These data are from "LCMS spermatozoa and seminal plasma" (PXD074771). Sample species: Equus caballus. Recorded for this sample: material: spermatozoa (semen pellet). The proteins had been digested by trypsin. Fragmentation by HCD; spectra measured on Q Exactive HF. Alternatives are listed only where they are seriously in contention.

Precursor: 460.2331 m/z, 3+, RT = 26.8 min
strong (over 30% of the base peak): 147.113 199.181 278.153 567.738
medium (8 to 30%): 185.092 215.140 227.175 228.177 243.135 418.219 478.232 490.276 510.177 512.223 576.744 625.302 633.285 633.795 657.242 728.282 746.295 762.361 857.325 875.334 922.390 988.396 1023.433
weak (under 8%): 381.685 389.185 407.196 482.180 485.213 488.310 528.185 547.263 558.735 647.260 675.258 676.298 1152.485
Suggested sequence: RLYGVNEEGWR - probable
Precursor error: -1.1 ppm; Matched intensity: 6%; Cleavages seen: 4 of 10; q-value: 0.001; Residues whose order the peaks leave open: R1-G4, V5-N6, G9-R11
Fragment assignments: 418.219 (y3), 490.276 (b4), 547.263 (y4), 676.298 (y5)